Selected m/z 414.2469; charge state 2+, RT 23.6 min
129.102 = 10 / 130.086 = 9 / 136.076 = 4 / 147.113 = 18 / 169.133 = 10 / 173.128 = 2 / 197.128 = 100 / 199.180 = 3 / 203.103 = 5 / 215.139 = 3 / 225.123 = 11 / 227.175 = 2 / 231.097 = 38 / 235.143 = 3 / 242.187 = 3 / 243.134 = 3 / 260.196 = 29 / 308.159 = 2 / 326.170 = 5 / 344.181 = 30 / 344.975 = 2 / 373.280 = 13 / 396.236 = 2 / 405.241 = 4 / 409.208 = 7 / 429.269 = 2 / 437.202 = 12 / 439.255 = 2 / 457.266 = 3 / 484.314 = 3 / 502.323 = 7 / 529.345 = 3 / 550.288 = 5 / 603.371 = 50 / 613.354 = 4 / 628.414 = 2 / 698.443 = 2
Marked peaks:
147.113 → y1+ +K
502.323 → y4+ +LLE
197.128 → b2+ +[Delta:H(2)C(2)]-VA
326.170 → b3+ +E
439.255 → b4+ +L
129.102 → y1-H2O+
130.086 → y1-NH3+
484.314 → y4-H2O+
613.354 → y5-H2O+
308.159 → b3-H2O+
169.133 → a2+
405.241 → p-H2O++
ID: [Delta:H(2)C(2)]-VAELLEK
Confidence: 50%
Competing matches: [Delta:H(2)C(2)]-VAELELK [35%]; another sequence or form [15%]
Measured neutral mass: 826.479 Da

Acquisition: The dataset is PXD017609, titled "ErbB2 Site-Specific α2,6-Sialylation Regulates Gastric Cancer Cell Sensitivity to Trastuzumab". This sample is of Homo sapiens origin. Conditions of this sample: material: ErbB2 immunoprecipitate, gel band. Peptides were generated by digestion with trypsin. Instrument = Orbitrap Fusion; fragmentation = HCD.